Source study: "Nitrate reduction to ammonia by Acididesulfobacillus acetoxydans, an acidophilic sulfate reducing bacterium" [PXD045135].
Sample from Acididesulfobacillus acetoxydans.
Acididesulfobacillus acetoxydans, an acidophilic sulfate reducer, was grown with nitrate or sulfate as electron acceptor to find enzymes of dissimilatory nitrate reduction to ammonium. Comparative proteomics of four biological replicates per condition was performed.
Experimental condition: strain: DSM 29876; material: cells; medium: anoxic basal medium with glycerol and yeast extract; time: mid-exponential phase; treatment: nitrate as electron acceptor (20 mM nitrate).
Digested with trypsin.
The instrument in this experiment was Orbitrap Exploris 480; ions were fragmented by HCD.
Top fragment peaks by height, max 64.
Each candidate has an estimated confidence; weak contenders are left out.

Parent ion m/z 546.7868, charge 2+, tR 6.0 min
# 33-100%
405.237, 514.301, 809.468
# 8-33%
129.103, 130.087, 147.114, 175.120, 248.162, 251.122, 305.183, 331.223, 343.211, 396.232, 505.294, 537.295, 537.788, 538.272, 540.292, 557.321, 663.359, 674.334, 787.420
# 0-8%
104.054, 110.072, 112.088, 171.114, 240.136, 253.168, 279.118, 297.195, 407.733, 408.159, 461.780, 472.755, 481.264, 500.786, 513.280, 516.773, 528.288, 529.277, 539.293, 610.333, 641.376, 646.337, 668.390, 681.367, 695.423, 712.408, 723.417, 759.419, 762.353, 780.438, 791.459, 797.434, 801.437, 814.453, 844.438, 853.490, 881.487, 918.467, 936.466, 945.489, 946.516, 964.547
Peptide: MFEKPERR
Posterior probability: 99%
Modified residues: none
Elemental formula: C47H77N15O13S
Calculated mass: 1091.5546 Da
Error: +4.1 ppm
Share of listed intensity explained: 25%
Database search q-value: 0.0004
Protein match: Stage III sporulation protein AG (DEACI_2498, A0A8S0WPS5)
Position in protein: 1-8
Taxon: Acididesulfobacillus acetoxydans
Fragment assignments: 104.054 M immonium; 112.088 R-NH3 immonium; 175.120 y1; 251.122 a2; 279.118 b2; 331.223 y2; 343.211 y5++; 407.733 y6++; 408.159 b3; 472.755 y7-NH3++; 481.264 y7++; 537.788 precursor-H2O++; 538.272 precursor-NH3++; 540.292 y4-NH3; 557.321 y4; 668.390 y5-NH3; 762.353 b6; 797.434 y6-NH3; 814.453 y6; 918.467 b7